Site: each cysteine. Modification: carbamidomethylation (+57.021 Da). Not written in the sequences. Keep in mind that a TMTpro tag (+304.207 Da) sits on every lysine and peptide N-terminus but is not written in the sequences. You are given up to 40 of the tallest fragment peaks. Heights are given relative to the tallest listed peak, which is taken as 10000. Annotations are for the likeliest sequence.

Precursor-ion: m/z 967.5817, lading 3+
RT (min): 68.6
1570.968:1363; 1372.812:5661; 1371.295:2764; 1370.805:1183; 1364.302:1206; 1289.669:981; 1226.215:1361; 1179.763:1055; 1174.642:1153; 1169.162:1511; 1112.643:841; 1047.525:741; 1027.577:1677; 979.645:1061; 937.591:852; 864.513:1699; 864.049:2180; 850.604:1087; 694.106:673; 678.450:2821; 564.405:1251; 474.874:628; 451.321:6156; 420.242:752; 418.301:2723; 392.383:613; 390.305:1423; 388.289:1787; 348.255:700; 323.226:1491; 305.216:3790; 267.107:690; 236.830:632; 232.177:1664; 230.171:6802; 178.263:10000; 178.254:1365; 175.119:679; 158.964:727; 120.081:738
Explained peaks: {"451.321": "y1 +K", "564.405": "y2 +I", "678.450": "y3 +N", "864.513": "y5 +GE", "1027.577": "y6 +Y", "1174.642": "y7 +F", "1289.669": "y8 +D", "418.301": "b1 +I", "850.604": "b2 +K", "979.645": "b3 +E", "1179.763": "b5 +TV", "864.049": "b7++ +KD", "937.591": "b8++ +F", "1169.162": "b12++", "390.305": "a1", "120.081": "Imm-F", "305.216": "tag ion"}
Peptide call: IKETVKDFYGENIK [confident, 99%]
Monoisotopic mass: 2899.7165 Da; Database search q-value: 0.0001; Order taken from the database: T4-V5, G10-E11

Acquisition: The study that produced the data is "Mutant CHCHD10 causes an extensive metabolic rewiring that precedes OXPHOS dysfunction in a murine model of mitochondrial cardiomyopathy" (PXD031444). The sample was sourced from Mus musculus. Sample details: material: heart. Protease for the digest: trypsin. MS2 spectra: HCD, acquired on Orbitrap Fusion Lumos.